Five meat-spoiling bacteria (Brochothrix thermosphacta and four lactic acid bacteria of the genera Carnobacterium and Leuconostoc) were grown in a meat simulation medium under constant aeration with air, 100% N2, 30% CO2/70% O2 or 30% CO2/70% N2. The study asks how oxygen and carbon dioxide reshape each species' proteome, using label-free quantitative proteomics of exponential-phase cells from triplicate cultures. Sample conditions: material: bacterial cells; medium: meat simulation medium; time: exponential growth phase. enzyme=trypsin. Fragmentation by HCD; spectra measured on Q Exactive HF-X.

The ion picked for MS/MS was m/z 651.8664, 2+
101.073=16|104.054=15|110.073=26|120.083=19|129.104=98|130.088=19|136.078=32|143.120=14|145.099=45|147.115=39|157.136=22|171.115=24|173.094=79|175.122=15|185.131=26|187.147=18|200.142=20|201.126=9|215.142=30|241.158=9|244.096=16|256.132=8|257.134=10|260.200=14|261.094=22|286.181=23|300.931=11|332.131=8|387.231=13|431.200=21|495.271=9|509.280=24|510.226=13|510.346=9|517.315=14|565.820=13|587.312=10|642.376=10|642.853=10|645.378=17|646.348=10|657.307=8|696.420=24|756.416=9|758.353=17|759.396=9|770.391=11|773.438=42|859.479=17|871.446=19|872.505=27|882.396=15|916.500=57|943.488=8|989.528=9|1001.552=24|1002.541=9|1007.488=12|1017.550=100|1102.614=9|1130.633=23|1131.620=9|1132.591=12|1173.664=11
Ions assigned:
147.115,y1
260.200,y2
510.346,y4
696.420,y6
859.479,y7
916.500,y8
1017.550,y9
509.280,y9(2+)
1130.633,y10
565.820,y10(2+)
173.094,b2
286.181,b3
387.231,b4
129.104,y1-H2O
130.088,y1-NH3
145.099,a2
642.853,p-H2O(2+)
157.136,int AI-CO
185.131,int AI
187.147,int IT-CO
215.142,int IT
110.073,imm H
136.078,imm Y
Match: TAITGYGEHLIK [0.99]
Modified residues: none
Share of listed intensity explained: 57%
Cleavages seen: 8 of 11
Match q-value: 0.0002
Residues the ladder does not order: T1-A2, G7-E8, H9-L10